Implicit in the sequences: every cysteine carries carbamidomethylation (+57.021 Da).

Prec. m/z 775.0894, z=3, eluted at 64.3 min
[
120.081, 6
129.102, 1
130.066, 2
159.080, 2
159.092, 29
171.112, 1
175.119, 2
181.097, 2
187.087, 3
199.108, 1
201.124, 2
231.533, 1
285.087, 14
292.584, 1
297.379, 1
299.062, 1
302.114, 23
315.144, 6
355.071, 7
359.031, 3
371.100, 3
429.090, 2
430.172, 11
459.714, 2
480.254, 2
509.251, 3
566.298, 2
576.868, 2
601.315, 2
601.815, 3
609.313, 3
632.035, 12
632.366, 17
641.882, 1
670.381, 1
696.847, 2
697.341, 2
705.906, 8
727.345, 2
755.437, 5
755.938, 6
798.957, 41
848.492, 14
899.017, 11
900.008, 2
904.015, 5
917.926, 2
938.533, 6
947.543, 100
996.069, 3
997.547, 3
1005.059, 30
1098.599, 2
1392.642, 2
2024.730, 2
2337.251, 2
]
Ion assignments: imm. W (159.09); PT-CO internal (171.11); y1 (175.12); PT-H2O internal (181.10); PT internal (199.11); TV internal (201.12); WD internal (302.11); b3 (315.14); b4 (430.17); y10 2+ (576.87); y12 2+ (705.91); b7 (727.35); y13 2+ (755.44); y13 2+ 13C (755.94); y14 2+ (798.96); y15 2+ (848.49); y16 2+ (899.02); y17-H2O 2+ (938.53); y17 2+ (947.54); y18 2+ (1005.06)
ID: GAWDPTVSVEEVRPQITALVR
Chance of being right: 0.90
Modifications: none; Chemical formula: C103H167N29O32; Theoretical neutral mass: 2322.2332 Da; Precursor mass error: +5.7 ppm; Explained intensity: 71%; Protein: Glutathione peroxidase 7 (GPX7, Q96SL4); Protein positions: 157-177; Species: Homo sapiens; Neutral mass: 2322.246 Da

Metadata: Species sampled: Homo sapiens. Precursors were fragmented using HCD.